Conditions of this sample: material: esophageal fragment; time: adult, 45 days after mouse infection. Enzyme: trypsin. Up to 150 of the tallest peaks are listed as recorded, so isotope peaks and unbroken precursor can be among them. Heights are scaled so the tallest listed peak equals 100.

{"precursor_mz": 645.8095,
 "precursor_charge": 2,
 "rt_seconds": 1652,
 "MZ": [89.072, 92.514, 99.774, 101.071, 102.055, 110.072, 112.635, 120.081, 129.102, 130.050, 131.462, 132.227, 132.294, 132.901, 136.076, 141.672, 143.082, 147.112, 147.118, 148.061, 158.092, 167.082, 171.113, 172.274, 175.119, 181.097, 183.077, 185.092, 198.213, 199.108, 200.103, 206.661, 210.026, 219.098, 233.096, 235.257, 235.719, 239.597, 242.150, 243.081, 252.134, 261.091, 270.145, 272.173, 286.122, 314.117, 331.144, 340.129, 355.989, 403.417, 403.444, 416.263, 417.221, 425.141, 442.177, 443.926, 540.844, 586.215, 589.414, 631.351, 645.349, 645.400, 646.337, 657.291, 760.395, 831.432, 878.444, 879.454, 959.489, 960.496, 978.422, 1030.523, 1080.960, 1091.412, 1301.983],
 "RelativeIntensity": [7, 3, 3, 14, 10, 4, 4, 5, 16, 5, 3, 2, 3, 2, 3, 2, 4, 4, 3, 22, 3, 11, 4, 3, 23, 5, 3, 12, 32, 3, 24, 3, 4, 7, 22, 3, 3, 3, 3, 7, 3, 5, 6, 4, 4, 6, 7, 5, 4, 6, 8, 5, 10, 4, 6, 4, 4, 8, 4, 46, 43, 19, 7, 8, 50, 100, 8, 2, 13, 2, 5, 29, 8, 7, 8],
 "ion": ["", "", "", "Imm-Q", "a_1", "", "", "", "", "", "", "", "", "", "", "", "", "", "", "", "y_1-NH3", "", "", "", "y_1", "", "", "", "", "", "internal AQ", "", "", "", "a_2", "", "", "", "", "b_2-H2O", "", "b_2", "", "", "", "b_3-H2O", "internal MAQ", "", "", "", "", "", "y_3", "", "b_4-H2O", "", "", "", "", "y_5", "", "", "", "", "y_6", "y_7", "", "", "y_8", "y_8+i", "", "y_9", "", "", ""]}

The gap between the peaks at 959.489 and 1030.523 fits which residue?
Gap 71.034: alanine (A), residue mass 71.037.

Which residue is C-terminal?
R, arginine.

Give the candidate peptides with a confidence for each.
- EMAQAETLNQR, firm

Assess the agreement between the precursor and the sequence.
m/z calculated: 645.8090. Resulting error: +0.8 ppm.